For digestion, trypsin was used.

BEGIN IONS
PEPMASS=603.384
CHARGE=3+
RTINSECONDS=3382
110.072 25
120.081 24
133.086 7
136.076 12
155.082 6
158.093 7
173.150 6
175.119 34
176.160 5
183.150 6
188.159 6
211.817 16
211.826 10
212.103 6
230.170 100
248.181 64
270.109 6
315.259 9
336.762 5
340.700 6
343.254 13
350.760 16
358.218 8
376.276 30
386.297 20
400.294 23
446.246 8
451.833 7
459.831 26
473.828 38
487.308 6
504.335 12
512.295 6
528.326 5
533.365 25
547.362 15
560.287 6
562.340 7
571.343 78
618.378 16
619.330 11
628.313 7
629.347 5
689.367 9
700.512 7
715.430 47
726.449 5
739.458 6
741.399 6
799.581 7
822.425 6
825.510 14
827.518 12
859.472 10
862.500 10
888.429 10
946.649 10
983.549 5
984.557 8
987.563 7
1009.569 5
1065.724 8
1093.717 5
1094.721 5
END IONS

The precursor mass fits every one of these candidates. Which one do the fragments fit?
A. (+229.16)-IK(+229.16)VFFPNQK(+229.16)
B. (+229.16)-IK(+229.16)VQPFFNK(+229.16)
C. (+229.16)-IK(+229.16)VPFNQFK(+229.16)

The answer is A, (+229.16)-IK(+229.16)VFFPNQK(+229.16).

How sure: very high
Annotated peaks: [(120.081, "imm F"), (230.170, "intact tag"), (315.259, "a1"), (343.254, "b1"), (350.760, "b2++"), (358.218, "y4++"), (376.276, "y1"), (400.294, "b3++"), (473.828, "b4++"), (487.308, "y2-NH3"), (504.335, "y2"), (547.362, "b5++"), (618.378, "y3"), (700.512, "b2"), (715.430, "y4"), (799.581, "b3"), (862.500, "y5"), (946.649, "b4"), (1009.569, "y6"), (1065.724, "a5"), (1093.717, "b5"), (1094.721, "b5 13C")]